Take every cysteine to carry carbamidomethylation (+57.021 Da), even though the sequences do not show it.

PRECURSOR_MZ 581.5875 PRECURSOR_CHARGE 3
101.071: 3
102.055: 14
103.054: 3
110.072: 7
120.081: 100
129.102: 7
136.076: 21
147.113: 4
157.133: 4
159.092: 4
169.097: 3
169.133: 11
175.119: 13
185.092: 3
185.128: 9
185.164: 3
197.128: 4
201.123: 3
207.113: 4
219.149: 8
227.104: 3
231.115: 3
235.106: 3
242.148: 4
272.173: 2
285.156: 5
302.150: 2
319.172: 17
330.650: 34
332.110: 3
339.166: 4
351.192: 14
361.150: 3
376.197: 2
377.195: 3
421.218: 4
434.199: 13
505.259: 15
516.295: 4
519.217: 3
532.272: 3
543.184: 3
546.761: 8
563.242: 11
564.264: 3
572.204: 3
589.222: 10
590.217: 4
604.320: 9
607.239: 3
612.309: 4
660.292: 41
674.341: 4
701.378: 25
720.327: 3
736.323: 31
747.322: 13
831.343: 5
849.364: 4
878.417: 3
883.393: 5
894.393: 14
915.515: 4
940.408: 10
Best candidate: QFTDDIEFSPEDGSR, very strong
Formula: C74H107N19O30
Calculated monoisotopic mass: 1741.7431 Da
Mass error: -1.4 ppm
Explained intensity: 54%
Observed mass: 1741.741 Da
Residues the ladder does not order: Q1-D5, G13-S14
Fragment ions:
ion	m/z
a1	101.07
imm E	102.06
imm F	120.08
y1	175.12
internal-SP	185.09
internal-FS-CO	207.11
internal-PE	227.10
internal-FS	235.11
y3-NH3	302.15
y3	319.17
y6^2	330.65
internal-TDD	332.11
y4	434.20
y5	563.24
b5-H2O	589.22
b5-NH3	590.22
b5	607.24
y6	660.29
b6	720.33
y7	747.32
b7-H2O	831.34
b7	849.36
y8	894.39

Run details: Digested with trypsin. Instrument and fragmentation method: Q Exactive HF, HCD.